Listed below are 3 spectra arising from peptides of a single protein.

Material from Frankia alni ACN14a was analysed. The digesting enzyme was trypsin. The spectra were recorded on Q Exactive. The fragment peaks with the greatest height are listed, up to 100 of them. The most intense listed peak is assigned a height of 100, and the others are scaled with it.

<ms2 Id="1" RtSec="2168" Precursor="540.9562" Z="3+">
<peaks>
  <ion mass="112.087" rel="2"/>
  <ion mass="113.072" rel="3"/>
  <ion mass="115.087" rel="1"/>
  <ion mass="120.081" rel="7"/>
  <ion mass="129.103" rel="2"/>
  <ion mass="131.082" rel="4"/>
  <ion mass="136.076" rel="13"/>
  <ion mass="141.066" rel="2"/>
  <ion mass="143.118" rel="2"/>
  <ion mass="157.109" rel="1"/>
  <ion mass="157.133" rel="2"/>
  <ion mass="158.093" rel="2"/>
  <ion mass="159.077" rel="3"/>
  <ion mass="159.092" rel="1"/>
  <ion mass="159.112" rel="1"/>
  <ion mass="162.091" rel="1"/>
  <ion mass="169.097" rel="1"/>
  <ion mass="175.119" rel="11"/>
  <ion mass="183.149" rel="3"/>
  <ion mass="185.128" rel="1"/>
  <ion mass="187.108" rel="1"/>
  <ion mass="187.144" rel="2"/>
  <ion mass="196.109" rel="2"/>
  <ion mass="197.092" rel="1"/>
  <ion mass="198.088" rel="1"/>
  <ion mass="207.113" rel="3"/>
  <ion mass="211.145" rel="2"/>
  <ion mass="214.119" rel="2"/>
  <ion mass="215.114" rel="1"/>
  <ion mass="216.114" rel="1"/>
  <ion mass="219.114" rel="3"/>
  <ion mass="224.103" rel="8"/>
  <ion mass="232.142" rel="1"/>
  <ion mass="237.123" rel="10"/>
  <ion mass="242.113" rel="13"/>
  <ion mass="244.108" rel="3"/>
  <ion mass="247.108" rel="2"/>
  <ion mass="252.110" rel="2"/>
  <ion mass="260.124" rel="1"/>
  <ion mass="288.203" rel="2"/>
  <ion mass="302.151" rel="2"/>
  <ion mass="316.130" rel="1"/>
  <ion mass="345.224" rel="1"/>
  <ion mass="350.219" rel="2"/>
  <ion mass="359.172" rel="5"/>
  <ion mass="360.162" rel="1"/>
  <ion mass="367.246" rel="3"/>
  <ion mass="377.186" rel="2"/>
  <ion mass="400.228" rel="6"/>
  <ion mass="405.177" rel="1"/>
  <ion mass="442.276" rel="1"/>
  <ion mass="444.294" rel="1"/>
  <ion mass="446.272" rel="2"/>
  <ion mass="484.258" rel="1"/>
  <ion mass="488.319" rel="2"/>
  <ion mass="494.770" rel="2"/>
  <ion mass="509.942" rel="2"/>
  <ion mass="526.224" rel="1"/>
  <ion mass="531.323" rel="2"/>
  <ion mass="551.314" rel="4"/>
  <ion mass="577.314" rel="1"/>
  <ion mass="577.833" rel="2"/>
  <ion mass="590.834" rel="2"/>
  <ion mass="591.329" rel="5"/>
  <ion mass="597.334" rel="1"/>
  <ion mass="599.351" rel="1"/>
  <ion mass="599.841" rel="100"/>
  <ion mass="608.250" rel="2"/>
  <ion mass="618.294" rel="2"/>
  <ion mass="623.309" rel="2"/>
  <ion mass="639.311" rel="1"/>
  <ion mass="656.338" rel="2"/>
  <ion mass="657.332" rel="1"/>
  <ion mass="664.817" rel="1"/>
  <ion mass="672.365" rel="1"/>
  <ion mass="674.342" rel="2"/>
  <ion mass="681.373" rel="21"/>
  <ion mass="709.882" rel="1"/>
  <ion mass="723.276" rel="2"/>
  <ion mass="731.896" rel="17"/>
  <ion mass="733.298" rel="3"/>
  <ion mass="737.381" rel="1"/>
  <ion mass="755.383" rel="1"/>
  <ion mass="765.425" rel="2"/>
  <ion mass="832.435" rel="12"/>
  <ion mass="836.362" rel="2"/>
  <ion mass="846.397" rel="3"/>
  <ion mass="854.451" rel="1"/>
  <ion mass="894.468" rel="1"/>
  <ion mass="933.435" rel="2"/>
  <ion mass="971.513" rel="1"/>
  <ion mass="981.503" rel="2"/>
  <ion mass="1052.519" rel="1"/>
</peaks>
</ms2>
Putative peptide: GTTYPLRPGTMTIGR
Assignment confidence: near certain
Assignments:
- y1+, 175.119
- y2+, 232.142
- y3+, 345.224
- y4+, 446.272
- y5+, 577.314
- y8+, 832.435
- y9++, 494.770
- y10++, 551.314
- y11++, 599.841
- y12++, 681.373
- y13++, 731.896
- b2+, 159.077
- b3+, 260.124
- y1-H2O+, 157.109
- y1-NH3+, 158.093
- y2-NH3+, 215.114
- y9-NH3+, 971.513
- y11-H2O++, 590.834
- y11-NH3++, 591.329
- y12-H2O++, 672.365
- b2-H2O+, 141.066
- b3-H2O+, 242.113
- b4-H2O+, 405.177
- a2+, 131.082
- int(PL-CO), 183.149
- int(PL), 211.145
- int(PLR), 367.246
- imm(R-NH3), 112.087
- imm(Y), 136.076

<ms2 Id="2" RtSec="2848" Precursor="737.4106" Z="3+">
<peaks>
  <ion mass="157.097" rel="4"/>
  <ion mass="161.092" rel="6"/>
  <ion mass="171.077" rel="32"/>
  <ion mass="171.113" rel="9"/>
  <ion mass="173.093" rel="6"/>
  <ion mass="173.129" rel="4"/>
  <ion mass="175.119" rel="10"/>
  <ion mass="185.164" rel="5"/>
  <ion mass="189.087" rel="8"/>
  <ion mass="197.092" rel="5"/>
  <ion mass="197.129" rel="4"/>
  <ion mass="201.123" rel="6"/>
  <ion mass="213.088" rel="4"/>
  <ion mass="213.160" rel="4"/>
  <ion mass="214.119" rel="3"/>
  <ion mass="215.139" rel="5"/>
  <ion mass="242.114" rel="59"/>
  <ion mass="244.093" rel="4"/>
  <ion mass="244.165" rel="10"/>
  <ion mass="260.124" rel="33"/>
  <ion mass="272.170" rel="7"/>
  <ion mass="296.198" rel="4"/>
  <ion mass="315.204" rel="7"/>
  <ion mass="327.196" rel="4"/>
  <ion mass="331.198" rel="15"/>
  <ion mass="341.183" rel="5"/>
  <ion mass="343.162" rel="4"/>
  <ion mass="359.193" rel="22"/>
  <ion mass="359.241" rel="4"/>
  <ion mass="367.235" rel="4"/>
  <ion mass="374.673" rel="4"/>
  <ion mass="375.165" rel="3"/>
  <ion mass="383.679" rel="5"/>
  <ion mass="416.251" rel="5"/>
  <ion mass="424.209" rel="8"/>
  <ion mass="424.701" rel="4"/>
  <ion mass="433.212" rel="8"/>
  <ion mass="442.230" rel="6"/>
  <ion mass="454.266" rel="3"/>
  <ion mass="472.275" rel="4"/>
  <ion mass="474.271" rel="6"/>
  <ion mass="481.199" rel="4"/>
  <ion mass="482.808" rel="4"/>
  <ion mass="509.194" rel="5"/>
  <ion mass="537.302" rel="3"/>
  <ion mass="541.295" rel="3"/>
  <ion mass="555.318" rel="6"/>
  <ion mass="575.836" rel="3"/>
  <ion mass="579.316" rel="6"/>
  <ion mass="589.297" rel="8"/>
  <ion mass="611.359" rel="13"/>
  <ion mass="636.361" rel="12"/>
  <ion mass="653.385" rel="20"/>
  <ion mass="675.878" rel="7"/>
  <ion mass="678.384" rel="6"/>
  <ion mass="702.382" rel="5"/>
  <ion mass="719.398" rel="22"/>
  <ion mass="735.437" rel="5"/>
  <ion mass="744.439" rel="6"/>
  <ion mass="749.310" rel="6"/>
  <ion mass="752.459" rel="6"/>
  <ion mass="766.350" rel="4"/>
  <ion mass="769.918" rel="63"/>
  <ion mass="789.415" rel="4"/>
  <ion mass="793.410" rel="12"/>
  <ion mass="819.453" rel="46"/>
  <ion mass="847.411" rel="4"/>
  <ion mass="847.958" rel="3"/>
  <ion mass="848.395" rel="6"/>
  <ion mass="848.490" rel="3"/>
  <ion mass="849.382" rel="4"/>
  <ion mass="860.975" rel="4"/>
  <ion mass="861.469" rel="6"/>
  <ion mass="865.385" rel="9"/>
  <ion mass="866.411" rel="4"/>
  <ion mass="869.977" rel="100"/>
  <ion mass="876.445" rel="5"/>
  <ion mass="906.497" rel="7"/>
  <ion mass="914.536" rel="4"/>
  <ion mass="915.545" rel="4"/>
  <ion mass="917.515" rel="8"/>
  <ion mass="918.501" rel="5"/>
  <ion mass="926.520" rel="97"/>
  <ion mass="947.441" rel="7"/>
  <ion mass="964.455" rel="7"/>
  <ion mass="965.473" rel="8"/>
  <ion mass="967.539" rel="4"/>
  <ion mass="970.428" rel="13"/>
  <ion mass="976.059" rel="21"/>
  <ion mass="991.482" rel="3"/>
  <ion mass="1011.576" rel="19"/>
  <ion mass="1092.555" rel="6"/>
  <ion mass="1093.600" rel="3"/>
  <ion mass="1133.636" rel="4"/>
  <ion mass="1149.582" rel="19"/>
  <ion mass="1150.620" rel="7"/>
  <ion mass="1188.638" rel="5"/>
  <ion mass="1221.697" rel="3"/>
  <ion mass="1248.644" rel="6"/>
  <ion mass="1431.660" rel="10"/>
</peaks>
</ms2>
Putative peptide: STAVLTVTSEAGEVIVPAGRPR
Assignment confidence: near certain
Assignments:
- y1+, 175.119
- y2+, 272.170
- y6+, 653.385
- y6++, 327.196
- y7+, 752.459
- y9++, 482.808
- y11++, 575.836
- y12+, 1221.697
- y12++, 611.359
- y13++, 675.878
- y14++, 719.398
- y15++, 769.918
- y16++, 819.453
- y17++, 869.977
- y18++, 926.520
- y19++, 976.059
- y20++, 1011.576
- b2+, 189.087
- b3+, 260.124
- b4+, 359.193
- b5+, 472.275
- y6-NH3+, 636.361
- y11-NH3+, 1133.636
- y17-H2O++, 860.975
- y17-NH3++, 861.469
- y18-H2O++, 917.515
- y19-NH3++, 967.539
- b2-H2O+, 171.077
- b3-H2O+, 242.114
- b4-H2O+, 341.183
- b5-H2O+, 454.266
- b6-H2O+, 555.318
- a2+, 161.092
- a4+, 331.198
- int(AV), 171.113
- int(TA), 173.093
- int(TV-CO), 173.129
- int(VL-CO), 185.164
- int(VP), 197.129
- int(TV), 201.123
- int(VL), 213.160
- int(LT), 215.139
Apparently also in the isolation window: QEGNHTVVVVGGEIDVYTAPK [z=3] - y2+ 244.165, y3+ 315.204, y4+ 416.251, y5+ 579.316, y6+ 678.384, b7+ 766.350, y7+ 793.410, y8+ 906.497, y10+ 1092.555, y11+ 1149.582, y12+ 1248.644

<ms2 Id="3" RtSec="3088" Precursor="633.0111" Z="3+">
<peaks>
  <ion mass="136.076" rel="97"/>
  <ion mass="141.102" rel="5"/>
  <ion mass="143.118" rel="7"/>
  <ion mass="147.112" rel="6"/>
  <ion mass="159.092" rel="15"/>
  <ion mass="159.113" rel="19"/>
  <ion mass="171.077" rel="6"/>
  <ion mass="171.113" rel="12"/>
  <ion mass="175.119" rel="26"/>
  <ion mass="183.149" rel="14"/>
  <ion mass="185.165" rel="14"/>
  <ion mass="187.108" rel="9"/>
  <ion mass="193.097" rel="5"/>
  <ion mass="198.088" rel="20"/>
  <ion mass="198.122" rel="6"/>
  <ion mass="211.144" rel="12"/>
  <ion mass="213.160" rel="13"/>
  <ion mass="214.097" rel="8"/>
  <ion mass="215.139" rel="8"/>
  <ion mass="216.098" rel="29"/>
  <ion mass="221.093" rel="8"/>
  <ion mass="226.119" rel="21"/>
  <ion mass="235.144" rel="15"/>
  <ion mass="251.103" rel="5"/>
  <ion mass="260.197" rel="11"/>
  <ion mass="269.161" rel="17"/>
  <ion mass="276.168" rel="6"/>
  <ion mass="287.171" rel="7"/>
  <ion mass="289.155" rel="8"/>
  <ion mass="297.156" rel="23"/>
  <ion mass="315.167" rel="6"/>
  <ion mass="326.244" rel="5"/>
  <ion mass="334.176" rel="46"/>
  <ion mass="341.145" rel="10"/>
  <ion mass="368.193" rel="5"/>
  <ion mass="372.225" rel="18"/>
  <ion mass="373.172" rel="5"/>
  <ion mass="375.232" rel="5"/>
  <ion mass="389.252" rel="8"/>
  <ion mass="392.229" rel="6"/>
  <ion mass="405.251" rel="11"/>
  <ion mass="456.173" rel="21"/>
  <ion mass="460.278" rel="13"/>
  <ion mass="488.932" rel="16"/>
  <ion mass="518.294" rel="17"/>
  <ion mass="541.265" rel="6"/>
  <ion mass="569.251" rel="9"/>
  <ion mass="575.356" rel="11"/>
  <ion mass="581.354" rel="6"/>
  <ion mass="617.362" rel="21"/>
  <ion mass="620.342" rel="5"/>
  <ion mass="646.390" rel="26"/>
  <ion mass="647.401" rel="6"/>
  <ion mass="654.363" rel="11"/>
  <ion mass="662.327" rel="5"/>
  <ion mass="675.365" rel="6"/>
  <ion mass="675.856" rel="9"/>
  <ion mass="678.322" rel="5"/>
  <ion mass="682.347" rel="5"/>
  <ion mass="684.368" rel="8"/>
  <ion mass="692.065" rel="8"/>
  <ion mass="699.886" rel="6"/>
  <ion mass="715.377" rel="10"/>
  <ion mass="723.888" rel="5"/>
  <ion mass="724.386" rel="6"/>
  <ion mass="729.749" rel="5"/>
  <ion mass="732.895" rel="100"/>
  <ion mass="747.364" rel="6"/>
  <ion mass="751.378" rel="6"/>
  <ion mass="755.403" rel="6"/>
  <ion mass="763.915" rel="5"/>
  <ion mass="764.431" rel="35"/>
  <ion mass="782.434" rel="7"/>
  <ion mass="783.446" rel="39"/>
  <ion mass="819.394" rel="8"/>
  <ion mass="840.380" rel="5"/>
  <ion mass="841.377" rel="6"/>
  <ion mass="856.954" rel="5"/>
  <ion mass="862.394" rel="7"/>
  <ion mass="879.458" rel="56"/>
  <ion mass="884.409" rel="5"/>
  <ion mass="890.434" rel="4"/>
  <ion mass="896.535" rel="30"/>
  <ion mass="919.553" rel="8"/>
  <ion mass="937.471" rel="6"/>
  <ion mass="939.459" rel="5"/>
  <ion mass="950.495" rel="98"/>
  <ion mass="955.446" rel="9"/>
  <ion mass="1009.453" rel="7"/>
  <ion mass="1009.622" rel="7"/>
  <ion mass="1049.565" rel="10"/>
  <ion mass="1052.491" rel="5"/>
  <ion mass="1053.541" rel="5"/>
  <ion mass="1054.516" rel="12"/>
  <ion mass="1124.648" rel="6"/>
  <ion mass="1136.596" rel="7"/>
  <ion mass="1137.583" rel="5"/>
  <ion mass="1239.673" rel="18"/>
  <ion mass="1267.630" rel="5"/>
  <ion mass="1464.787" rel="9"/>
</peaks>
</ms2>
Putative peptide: IGYVPQDDILHASLTVR
Assignment confidence: near certain
Assignments:
- y1+, 175.119
- y3+, 375.232
- y5+, 575.356
- y6+, 646.390
- y7+, 783.446
- y7++, 392.229
- y8+, 896.535
- y9+, 1009.622
- y10+, 1124.648
- y11+, 1239.673
- y11++, 620.342
- y12++, 684.368
- y13+, 1464.787
- y13++, 732.895
- y14++, 782.434
- b2+, 171.113
- b3+, 334.176
- y12-H2O++, 675.365
- y12-NH3++, 675.856
- y13-H2O++, 723.888
- y13-NH3++, 724.386
- a2+, 143.118
- int(PQD), 341.145
- int(PQDD), 456.173
- int(PQDDIL), 682.347
- imm(Y), 136.076
Apparently also in the isolation window: GASVADFVEITR [z=2] - b3+ 216.098, y2+ 276.168, b4+ 315.167, y3+ 389.252, y4+ 518.294, y5+ 617.362, b8+ 747.364, y6+ 764.431, y7+ 879.458, y8+ 950.495, y9+ 1049.565, y10+ 1136.596

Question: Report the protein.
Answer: ABC transporter (FRAAL4153, Q0RI76).

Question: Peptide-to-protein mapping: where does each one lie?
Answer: STAVLTVTSEAGEVIVPAGRPR (2-23), GTTYPLRPGTMTIGR (286-300), IGYVPQDDILHASLTVR (455-471).

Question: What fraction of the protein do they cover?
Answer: Sequence coverage is 6% (54 of 960 residues).